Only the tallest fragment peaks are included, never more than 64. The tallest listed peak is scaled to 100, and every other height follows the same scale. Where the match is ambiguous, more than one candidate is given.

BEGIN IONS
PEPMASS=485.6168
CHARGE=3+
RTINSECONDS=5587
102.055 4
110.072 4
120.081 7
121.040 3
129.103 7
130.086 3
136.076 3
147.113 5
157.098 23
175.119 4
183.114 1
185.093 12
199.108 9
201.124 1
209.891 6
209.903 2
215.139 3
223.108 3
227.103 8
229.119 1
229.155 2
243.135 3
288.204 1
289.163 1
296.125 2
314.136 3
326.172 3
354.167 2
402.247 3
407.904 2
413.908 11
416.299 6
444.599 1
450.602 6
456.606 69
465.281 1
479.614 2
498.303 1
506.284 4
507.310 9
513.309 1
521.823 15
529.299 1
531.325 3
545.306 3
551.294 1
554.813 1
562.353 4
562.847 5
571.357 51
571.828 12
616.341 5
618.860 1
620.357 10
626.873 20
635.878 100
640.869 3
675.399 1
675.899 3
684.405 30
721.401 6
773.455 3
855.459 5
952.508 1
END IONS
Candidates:
  SPEVLREIDRLK	99%
Molecular formula: C63H111N19O20; Calculated mass: 1453.8253 Da; Error: +2.3 ppm; Bonds covered: 9 of 11; Protein's organism: Homo sapiens; Observed mass: 1453.829 Da; Residues whose order the peaks leave open: E7-I8, R10-L11
Fragment assignments:
102.055,Imm-E
129.103,y1-H2O
130.086,y1-NH3
147.113,y1
157.098,a2
185.093,b2
199.108,PE-CO internal
201.124,EV-CO internal
215.139,EI-CO internal
227.103,PE internal
229.119,EV internal
243.135,EI internal
296.125,b3-H2O
314.136,b3
326.172,PEV internal
416.299,y3
456.606,y11+++
465.281,y7++
479.614,precursor-H2O+++
498.303,EVLR internal
521.823,y8++
531.325,y4
562.353,y9-H2O++
562.847,y9-NH3++
571.357,y9++
626.873,y10-H2O++
635.878,y10++
675.399,y11-H2O++
684.405,y11++
773.455,y6

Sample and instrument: Species: Homo sapiens. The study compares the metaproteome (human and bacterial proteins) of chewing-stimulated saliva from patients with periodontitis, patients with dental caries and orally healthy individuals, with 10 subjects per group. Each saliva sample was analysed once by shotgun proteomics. Experimental condition: material: stimulated saliva; extract: LysC and trypsin digest; method: nano-LC C18 reversed phase, Q Exactive HF, top12 DDA HCD. Cleaved with trypsin. Fragmentation type: HCD.